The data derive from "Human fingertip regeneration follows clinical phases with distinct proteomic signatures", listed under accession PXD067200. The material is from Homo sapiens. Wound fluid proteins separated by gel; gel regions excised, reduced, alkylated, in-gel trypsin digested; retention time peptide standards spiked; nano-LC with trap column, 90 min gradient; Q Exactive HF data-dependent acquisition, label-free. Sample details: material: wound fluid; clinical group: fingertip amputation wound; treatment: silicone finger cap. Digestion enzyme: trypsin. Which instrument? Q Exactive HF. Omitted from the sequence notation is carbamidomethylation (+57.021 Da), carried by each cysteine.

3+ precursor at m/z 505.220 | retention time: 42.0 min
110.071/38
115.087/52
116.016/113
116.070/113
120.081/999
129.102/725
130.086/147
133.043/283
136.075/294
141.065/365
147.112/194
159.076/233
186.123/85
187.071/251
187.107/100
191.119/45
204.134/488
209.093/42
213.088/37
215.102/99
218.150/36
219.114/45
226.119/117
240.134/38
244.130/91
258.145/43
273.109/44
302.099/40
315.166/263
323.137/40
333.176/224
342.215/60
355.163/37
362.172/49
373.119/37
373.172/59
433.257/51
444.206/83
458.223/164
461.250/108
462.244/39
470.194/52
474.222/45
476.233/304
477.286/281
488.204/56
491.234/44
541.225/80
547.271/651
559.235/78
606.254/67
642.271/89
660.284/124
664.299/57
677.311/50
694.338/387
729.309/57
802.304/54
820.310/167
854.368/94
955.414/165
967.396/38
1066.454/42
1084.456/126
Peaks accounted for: 147.11 y1; 204.13 y2; 333.18 y3; 476.23 y4; 547.27 y5; 694.34 y6; 854.37 y7; 955.41 y8; 1084.46 y9; 664.30 y11^2+; 187.07 b2; 302.10 b3; 559.24 b5; 660.28 b6; 820.31 b7; 129.10 y1-H2O; 130.09 y1-NH3; 186.12 y2-H2O; 187.11 y2-NH3; 315.17 y3-H2O; 458.22 y4-H2O; 677.31 y6-NH3; 1066.45 y9-H2O; 541.23 b5-H2O; 642.27 b6-H2O; 802.30 b7-H2O; 159.08 a2; 191.12 int FA-CO; 215.10 int AE(me); 219.11 int FA; 240.13 int KE-H2O; 244.13 int DK; 258.15 int KE; 273.11 int E(me)E; 355.16 int DKE-H2O; 362.17 int FAE(me); 373.17 int DKE; 474.22 int DKET; 120.08 Imm-F; 133.04 Imm-C(cam)
Possible sequences: {"ADDKETCFAE(me)EGK": "strong"}
PTMs: methylation on E10
Chemical formula: C62H96N16O26S
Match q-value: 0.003
Protein: Albumin (ALB, P02768)
Measured neutral mass: 1512.638 Da